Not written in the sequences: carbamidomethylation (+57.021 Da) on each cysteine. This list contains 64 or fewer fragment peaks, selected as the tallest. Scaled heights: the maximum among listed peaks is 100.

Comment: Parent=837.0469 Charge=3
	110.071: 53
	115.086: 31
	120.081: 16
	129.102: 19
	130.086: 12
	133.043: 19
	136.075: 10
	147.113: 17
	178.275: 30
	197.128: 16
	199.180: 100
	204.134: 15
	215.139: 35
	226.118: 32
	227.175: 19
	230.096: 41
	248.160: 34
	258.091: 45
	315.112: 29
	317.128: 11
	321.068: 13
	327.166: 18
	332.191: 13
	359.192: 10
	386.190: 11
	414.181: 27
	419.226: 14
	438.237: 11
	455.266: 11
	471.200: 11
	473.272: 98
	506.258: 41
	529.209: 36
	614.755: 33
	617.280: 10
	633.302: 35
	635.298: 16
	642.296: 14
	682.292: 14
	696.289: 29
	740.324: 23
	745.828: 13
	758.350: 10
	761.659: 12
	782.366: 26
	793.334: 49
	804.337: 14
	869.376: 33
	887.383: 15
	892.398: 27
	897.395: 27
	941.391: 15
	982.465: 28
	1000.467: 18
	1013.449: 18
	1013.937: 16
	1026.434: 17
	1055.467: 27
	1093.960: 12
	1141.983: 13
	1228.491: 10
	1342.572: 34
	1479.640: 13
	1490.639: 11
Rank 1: LLPCGVDQFHGTEYVCCPQTK (0.99)
PTMs: only the fixed ones
Formula: C108H165N29O34S3
Monoisotopic mass: 2508.1236 Da
Mass error: -1.9 ppm
Intensity explained: 62%
Bonds covered: 11 of 20
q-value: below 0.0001
Source protein: Amyloid beta precursor like protein 2 (APLP2, Q06481)
Position in protein: 187-207
Taxon: Homo sapiens
Measured neutral mass: 2508.119 Da
Residues whose order the peaks leave open: P3-C4, G5-F9, G11-E13, P18-Q19
Peaks accounted for:
	110.071: 53 (imm. H)
	115.086: 31 (n/a)
	120.081: 16 (imm. F)
	129.102: 19 (y1-H2O)
	130.086: 12 (y1-NH3)
	133.043: 19 (imm. C(cam))
	136.075: 10 (imm. Y)
	147.113: 17 (y1)
	178.275: 30 (n/a)
	197.128: 16 (n/a)
	199.180: 100 (a2)
	204.134: 15 (n/a)
	215.139: 35 (n/a)
	226.118: 32 (PQ internal)
	227.175: 19 (b2)
	230.096: 41 (PC-CO internal)
	248.160: 34 (y2)
	258.091: 45 (PC internal)
	315.112: 29 (PCG internal)
	317.128: 11 (CGV internal)
	321.068: 13 (CC internal)
	327.166: 18 (PQT internal)
	332.191: 13 (n/a)
	359.192: 10 (y3-NH3)
	386.190: 11 (n/a)
	414.181: 27 (PCGV internal)
	419.226: 14 (n/a)
	438.237: 11 (n/a)
	455.266: 11 (y4-H2O)
	471.200: 11 (n/a)
	473.272: 98 (y4)
	506.258: 41 (n/a)
	529.209: 36 (PCGVD internal)
	614.755: 33 (n/a)
	617.280: 10 (n/a)
	633.302: 35 (y5)
	635.298: 16 (n/a)
	642.296: 14 (n/a)
	682.292: 14 (n/a)
	696.289: 29 (n/a)
	740.324: 23 (y12 2+)
	745.828: 13 (n/a)
	758.350: 10 (n/a)
	761.659: 12 (y19 3+)
	782.366: 26 (n/a)
	793.334: 49 (y6)
	804.337: 14 (n/a)
	869.376: 33 (y14-NH3 2+)
	887.383: 15 (n/a)
	892.398: 27 (y7)
	897.395: 27 (n/a)
	941.391: 15 (n/a)
	982.465: 28 (n/a)
	1000.467: 18 (n/a)
	1013.449: 18 (y17 2+)
	1013.937: 16 (n/a)
	1026.434: 17 (n/a)
	1055.467: 27 (y8)
	1093.960: 12 (n/a)
	1141.983: 13 (y19 2+)
	1228.491: 10 (n/a)
	1342.572: 34 (y11)
	1479.640: 13 (y12)
	1490.639: 11 (n/a)

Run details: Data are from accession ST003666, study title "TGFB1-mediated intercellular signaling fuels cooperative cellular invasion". Source organism: Homo sapiens. Sample details: material: conditioned medium; strain: leader subpopulation. Proteins were cut into peptides with trypsin. Peptides were fragmented with HCD and the spectra were recorded on Thermo Orbitrap Fusion Lumos Tribrid.